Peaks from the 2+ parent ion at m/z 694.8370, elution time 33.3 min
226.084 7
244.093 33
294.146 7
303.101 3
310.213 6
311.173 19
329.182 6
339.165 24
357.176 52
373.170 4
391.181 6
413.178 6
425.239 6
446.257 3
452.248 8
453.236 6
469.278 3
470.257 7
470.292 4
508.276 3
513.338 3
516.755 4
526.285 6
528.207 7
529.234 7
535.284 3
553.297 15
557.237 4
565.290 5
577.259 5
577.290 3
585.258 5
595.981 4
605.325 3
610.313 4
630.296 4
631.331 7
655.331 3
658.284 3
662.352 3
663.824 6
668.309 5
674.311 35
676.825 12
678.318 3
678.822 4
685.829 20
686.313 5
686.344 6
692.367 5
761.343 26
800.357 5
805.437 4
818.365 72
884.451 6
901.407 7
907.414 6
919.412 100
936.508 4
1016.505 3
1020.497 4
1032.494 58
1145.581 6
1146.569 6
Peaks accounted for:
y8: 919.412
y7: 818.365
y9: 1032.494
b3: 357.176
y5: 674.311
b2: 244.093
y6: 761.343
b3-H2O: 339.165
precursor-H2O 2+: 685.829
b5-H2O: 553.297
b4-H2O: 452.248
b4: 470.257
internal PWED: 528.207
y8-H2O: 901.407
b2-H2O: 226.084
a3: 329.182
y3: 391.181
internal PWE: 413.178
y10: 1145.581
b4-NH3: 453.236
y4: 577.259
y7-H2O: 800.357
b6-H2O: 610.313
y9 2+: 516.755
y3-H2O: 373.170
Likeliest peptide: ENILTGSPWEDK - firm, 99%
Molecular formula: C61H93N15O22; Theoretical neutral mass: 1387.6620 Da; Error: -1.8 ppm; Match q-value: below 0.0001; Precursor neutral mass: 1387.659 Da

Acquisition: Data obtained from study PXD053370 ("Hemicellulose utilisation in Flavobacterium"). Material from Flavobacterium sp. F52 was analysed. Conditions of this sample: material: whole cells; medium: minimal A medium with glucose. Digested with trypsin. Spectra were acquired on Orbitrap Fusion.